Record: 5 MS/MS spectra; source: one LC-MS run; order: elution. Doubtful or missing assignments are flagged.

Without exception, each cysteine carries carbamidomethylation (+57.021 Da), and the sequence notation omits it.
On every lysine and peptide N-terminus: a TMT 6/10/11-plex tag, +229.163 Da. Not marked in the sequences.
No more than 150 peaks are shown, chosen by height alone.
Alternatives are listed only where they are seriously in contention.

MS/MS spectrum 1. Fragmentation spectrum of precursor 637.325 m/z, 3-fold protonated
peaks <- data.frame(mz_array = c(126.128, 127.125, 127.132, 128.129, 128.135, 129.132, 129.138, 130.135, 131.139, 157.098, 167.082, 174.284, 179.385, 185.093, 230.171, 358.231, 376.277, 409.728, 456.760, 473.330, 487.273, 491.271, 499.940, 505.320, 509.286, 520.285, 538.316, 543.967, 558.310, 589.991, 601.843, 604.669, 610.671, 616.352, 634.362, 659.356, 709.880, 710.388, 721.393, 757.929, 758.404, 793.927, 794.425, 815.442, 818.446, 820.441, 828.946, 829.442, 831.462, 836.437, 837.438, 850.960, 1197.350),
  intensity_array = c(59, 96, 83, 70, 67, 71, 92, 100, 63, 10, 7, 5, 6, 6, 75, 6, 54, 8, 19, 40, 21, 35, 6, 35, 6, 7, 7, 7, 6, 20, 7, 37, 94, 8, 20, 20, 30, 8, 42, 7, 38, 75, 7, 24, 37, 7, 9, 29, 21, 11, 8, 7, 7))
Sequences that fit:
1) QEATPRS(+79.97)PCTPK (98%)
Matched intensity: 63%
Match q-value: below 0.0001
Neutral mass: 1908.953 Da
Order not shown by the fragments: P5-R6, P8-T10
Interpreted peaks: 126.128 tag reporter, 127.125 tag reporter, 127.132 tag reporter, 128.129 tag reporter, 128.135 tag reporter, 129.132 tag reporter, 129.138 tag reporter, 130.135 tag reporter, 131.139 tag reporter, 230.171 tag ion, 358.231 b1, 376.277 y1, 456.760 b6 2+, 473.330 y2, 487.273 b2, 491.271 b7-H3PO4 2+, 558.310 b3, 604.669 parent-H3PO4 3+, 659.356 b4, 831.462 y5

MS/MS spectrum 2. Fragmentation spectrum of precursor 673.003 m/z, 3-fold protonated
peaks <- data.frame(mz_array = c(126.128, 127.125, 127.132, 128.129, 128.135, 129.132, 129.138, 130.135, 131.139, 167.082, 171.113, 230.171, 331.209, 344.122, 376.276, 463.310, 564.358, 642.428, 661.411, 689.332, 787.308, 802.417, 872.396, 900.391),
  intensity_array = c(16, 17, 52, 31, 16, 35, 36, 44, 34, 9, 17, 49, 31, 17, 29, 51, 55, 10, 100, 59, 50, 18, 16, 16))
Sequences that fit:
1) SSS(+79.97)SEILGGNDPTSK (30%)
2) SS(+79.97)SSEILGGNDPTSK (25%)
3) SSSS(+79.97)EILGGNDPTSK (20%)
4) S(+79.97)SSSEILGGNDPTSK (15%)
The site of the modification is ambiguous.
Neutral mass: 2015.987 Da
Interpreted peaks under the best match: 126.128 tag reporter, 127.125 tag reporter, 127.132 tag reporter, 128.129 tag reporter, 128.135 tag reporter, 129.132 tag reporter, 129.138 tag reporter, 130.135 tag reporter, 131.139 tag reporter, 171.113 internal LG, 230.171 tag ion, 331.209 y4 2+, 344.122 internal GGND, 376.276 y1, 463.310 y2, 564.358 y3, 661.411 y4, 689.332 b5-H3PO4, 787.308 b5, 802.417 b6-H3PO4, 872.396 a6, 900.391 b6

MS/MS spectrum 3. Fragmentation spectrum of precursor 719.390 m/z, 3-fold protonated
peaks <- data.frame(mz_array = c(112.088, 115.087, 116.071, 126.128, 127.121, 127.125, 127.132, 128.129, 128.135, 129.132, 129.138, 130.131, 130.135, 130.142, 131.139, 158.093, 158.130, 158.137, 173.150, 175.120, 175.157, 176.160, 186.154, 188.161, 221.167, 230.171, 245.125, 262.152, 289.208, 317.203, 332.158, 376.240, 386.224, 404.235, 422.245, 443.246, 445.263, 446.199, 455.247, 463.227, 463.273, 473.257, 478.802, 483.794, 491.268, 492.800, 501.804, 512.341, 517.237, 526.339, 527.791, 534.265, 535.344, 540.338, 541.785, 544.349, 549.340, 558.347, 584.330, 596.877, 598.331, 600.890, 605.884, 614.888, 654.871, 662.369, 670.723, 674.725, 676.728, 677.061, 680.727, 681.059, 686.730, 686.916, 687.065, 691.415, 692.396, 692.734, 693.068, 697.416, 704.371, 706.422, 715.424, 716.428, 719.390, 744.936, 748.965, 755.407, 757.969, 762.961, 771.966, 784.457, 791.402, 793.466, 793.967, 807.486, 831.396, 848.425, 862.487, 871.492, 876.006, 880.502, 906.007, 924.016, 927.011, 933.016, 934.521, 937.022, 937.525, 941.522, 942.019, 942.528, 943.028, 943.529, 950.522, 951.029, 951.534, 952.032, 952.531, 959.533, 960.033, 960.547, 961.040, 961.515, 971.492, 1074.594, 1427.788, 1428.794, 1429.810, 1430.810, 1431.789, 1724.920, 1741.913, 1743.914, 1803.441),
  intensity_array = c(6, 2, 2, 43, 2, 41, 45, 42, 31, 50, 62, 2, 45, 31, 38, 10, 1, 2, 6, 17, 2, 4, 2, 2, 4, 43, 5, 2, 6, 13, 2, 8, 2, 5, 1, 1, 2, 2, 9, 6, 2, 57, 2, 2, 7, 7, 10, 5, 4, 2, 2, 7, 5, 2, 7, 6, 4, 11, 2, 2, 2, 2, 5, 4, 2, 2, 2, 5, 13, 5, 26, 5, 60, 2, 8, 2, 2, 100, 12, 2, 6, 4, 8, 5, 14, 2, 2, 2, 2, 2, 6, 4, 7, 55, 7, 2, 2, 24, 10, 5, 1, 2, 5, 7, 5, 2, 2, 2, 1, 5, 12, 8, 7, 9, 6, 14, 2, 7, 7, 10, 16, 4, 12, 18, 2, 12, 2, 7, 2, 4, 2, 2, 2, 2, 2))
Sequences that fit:
1) SSS(+79.97)PGKLLGSGLAGGSSR (99%)
Matched intensity: 65%
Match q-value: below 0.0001
Neutral mass: 2155.148 Da
Order not shown by the fragments: G5-K6, G14-S16
Interpreted peaks: 112.088 immonium R-NH3, 126.128 tag reporter, 127.121 tag reporter, 127.125 tag reporter, 127.132 tag reporter, 128.129 tag reporter, 128.135 tag reporter, 129.132 tag reporter, 129.138 tag reporter, 130.131 tag reporter, 130.135 tag reporter, 130.142 tag reporter, 131.139 tag reporter, 158.093 y1-NH3, 175.120 y1, 230.171 tag ion, 245.125 y2-NH3, 262.152 y2, 289.208 a1, 317.203 b1, 332.158 y3-NH3, 376.240 a2, 386.224 b2-H2O, 404.235 b2, 446.199 y5-NH3, 463.227 y5, 473.257 b3-H3PO4, 492.800 b6-H3PO4 2+, 512.341 internal PGK, 517.237 y6-NH3, 534.265 y6, 541.785 b6 2+, 549.340 b7-H3PO4 2+, 598.331 b7 2+, 605.884 b8-H3PO4 2+, 654.871 b8 2+, 686.730 parent-H3PO4 3+, 687.065 parent-H3PO4 3+ isotope, 704.371 y8, 706.422 b11-H3PO4 2+, 719.390 parent 3+, 744.936 y14 2+, 755.407 b11 2+, 762.961 b12-H3PO4 2+, 784.457 y15-H2O 2+, 791.402 y9, 793.466 y15 2+, 793.967 y15 2+ isotope, 831.396 y10-NH3, 848.425 y10, 871.492 y17-H3PO4 2+, 961.515 y11, 1074.594 y12

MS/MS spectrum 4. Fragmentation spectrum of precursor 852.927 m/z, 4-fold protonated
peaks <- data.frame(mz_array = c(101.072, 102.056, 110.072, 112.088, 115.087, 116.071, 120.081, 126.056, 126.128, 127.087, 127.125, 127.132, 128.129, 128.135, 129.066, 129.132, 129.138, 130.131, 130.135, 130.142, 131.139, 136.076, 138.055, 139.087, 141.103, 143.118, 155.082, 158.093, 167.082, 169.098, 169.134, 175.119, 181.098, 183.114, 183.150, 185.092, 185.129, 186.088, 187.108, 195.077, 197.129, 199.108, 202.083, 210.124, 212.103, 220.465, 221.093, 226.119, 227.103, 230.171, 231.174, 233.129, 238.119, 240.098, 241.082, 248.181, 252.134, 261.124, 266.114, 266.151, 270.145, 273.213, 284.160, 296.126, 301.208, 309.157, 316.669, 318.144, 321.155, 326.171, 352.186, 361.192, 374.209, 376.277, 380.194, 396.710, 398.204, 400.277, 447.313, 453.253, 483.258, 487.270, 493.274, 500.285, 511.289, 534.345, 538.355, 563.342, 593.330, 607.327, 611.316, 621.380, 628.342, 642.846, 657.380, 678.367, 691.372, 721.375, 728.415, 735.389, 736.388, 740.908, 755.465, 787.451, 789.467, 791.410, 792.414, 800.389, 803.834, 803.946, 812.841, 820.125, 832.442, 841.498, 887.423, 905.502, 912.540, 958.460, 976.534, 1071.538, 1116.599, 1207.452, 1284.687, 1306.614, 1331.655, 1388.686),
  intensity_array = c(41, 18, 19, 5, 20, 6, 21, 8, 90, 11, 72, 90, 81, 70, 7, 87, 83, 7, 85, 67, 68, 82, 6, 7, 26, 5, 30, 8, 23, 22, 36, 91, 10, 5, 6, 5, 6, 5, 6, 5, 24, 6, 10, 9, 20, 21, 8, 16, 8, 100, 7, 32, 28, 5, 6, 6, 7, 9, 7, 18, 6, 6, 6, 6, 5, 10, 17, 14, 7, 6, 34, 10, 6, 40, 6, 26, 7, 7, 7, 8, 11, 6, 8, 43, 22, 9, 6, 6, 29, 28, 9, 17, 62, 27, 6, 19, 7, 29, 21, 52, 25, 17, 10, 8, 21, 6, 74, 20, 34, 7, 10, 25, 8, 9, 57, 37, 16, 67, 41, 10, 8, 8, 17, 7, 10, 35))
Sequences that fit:
1) TM(+15.99)ATAALAAS(+79.97)PAPVSNLQGPYLASGDQPLDR (99%)
Matched intensity: 61%
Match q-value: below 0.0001
Neutral mass: 3407.679 Da
Order not shown by the fragments: T1-A5, A9-Q18, P20-Y21, G25-D26, P28-D30
Interpreted peaks: 101.072 immonium Q, 112.088 immonium R-NH3, 126.128 tag reporter, 127.125 tag reporter, 127.132 tag reporter, 128.129 tag reporter, 128.135 tag reporter, 129.132 tag reporter, 129.138 tag reporter, 130.131 tag reporter, 130.135 tag reporter, 130.142 tag reporter, 131.139 tag reporter, 136.076 immonium Y, 158.093 y1-NH3, 175.119 y1, 230.171 tag ion, 231.174 tag ion isotope, 266.151 internal PAP, 284.160 internal PVS, 318.144 internal GPY, 326.171 internal PLD, 374.209 internal PYL, 398.204 internal PVSN, 483.258 y4-NH3, 500.285 y4, 511.289 internal PVSNL, 611.316 y5-NH3, 628.342 y5, 657.380 b5-CH4SO, 721.375 b5, 728.415 b6-CH4SO, 792.414 b6, 800.389 y7, 841.498 b7-CH4SO, 887.423 y8, 905.502 b7, 912.540 b8-CH4SO, 958.460 y9, 976.534 b8, 1071.538 y10, 1116.599 b10-H3PO4, 1284.687 b12-H3PO4, 1331.655 y12, 1388.686 y13

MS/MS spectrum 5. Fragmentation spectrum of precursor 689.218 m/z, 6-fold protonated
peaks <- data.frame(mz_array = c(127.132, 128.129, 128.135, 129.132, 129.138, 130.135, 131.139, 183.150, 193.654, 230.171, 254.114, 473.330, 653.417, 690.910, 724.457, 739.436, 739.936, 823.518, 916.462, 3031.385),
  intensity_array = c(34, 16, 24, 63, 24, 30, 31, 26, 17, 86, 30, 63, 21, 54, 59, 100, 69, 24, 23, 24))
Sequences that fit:
1) VGGPLAVLGPSRS(+79.97)SEDLAGPLPSSVPSSTTSSKPK (20%)
2) VGGPLAVLGPSRSS(+79.97)EDLAGPLPSSVPSSTTSSKPK (20%)
3) VGGPLAVLGPS(+79.97)RSSEDLAGPLPSSVPSSTTSSKPK (20%)
The site of the modification is ambiguous.
Neutral mass: 4129.264 Da
Interpreted peaks under the best match: 127.132 tag reporter, 128.129 tag reporter, 128.135 tag reporter, 129.132 tag reporter, 129.138 tag reporter, 130.135 tag reporter, 131.139 tag reporter, 230.171 tag ion, 473.330 y2, 653.417 b5, 690.910 y9 2+, 724.457 b6, 739.436 y10 2+, 739.936 y10 2+ isotope, 823.518 b7, 916.462 b16 2+

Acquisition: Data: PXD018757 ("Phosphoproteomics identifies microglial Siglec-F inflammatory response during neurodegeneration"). Source organism: Mus musculus. Sample conditions: method: TMT labelled, phosphopeptide enrichment, LC-MS/MS. Proteins were digested with trypsin. Precursor fragmentation: HCD.